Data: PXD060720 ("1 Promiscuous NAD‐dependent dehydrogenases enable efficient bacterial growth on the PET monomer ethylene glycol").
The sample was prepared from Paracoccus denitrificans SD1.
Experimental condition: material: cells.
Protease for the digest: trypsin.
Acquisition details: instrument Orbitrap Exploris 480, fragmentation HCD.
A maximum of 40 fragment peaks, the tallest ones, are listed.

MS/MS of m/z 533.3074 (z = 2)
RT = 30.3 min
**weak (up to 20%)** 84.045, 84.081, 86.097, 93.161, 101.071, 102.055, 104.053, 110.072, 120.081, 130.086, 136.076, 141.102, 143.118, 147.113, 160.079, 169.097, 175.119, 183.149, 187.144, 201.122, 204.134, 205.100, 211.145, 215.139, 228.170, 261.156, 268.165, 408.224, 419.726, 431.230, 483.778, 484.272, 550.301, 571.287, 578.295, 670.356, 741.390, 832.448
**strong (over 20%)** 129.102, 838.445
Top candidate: VKPAVYFGGK
Confidence in the match: 99%
Mods: none
Mass error: -1.5 ppm
Matched intensity: 79%
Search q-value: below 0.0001
Protein's organism: Paracoccus denitrificans
Precursor neutral mass: 1064.600 Da
Residues the ladder does not order: none
Ions assigned: y1-H2O = 129.10, y8 = 838.45, y8²⁺ = 419.73, b2 = 228.17, y4 = 408.22, immonium K-NH3 = 84.08, y6 = 670.36, y5 = 571.29, y7 = 741.39, int(PAV) = 268.17, y3 = 261.16, y9²⁺ = 483.78, y1 = 147.11, immonium Y = 136.08, int(PAVYF) = 578.30, int(PAVY) = 431.23, immonium F = 120.08, y1-NH3 = 130.09, b2-NH3 = 211.15, y2 = 204.13